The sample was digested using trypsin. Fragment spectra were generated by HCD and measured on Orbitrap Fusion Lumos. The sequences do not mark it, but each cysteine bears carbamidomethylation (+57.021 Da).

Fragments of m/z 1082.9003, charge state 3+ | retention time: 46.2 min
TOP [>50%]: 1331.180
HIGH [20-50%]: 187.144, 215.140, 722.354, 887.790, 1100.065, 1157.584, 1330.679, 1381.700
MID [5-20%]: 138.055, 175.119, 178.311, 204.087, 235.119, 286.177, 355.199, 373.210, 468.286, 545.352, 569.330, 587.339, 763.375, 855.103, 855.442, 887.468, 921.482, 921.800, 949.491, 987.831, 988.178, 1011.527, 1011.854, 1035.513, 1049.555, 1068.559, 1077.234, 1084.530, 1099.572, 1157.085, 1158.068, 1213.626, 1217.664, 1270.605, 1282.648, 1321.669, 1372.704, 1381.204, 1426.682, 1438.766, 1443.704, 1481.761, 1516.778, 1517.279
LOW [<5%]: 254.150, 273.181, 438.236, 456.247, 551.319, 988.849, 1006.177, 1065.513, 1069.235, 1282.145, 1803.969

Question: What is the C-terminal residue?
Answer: Arginine (R).

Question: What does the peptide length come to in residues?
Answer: 29 residues.

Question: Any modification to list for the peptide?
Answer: No modifications to list.

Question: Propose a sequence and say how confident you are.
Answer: TIASLTPHLDKGDILIDGGNTYYQDTIRR
Posterior probability: 0.99

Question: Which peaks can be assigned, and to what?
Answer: [(175.12, "y1"), (545.35, "y4"), (273.18, "y4 2+"), (1443.70, "y12"), (722.35, "y12 2+"), (949.49, "y16 2+"), (1035.51, "y18 2+"), (1099.57, "y19 2+"), (1157.09, "y20 2+"), (1213.63, "y21 2+"), (1282.15, "y22 2+"), (1330.68, "y23 2+"), (1381.20, "y24 2+"), (1516.78, "y27 2+"), (1011.53, "y27 3+"), (215.14, "b2"), (286.18, "b3"), (373.21, "b4"), (587.34, "b6"), (1049.56, "b10"), (1803.97, "b17"), (1426.68, "y12-NH3"), (1321.67, "y23-H2O 2+"), (1372.70, "y24-NH3 2+"), (355.20, "b4-H2O"), (468.29, "b5-H2O"), (569.33, "b6-H2O"), (1217.66, "b12-NH3"), (187.14, "a2"), (1077.23, "p-NH3 3+"), (235.12, "int. PH"), (1011.85, "y27 3+ M+1"), (1100.07, "y19 2+ M+1"), (1157.58, "y20 2+ M+1"), (1282.65, "y22 2+ M+1"), (1331.18, "y23 2+ M+1"), (1381.70, "y24 2+ M+1"), (1517.28, "y27 2+ M+1")]